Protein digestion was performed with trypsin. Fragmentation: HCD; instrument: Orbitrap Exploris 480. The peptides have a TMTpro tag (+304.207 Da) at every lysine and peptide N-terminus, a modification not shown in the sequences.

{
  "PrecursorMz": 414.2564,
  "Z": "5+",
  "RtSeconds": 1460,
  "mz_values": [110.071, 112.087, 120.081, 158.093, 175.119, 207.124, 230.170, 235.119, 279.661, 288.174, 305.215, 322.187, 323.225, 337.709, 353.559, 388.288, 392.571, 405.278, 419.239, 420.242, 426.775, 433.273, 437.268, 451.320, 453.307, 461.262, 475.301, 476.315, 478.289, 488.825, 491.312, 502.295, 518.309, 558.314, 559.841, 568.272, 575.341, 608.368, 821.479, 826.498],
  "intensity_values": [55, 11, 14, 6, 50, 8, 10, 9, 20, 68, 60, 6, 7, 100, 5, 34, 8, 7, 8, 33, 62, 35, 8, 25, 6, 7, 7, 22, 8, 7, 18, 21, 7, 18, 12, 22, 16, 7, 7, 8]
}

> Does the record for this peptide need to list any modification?
Modifications to report: none.

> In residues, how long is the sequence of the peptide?
9 residues.

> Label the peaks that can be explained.
175.12 = y1 +R, 491.31 = y5 2+, 559.84 = y6 2+ +H, 608.37 = y7 2+ +P, 420.24 = b1 +D, 426.78 = b2 2+ +K, 475.30 = b3 2+ +P, 158.09 = y1-NH3, 110.07 = immonium H, 112.09 = immonium R-NH3, 120.08 = immonium F, 305.22 = intact tag

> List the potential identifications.
DKPHNIFKR
Reliability: confident, 98%
Other candidates: none in contention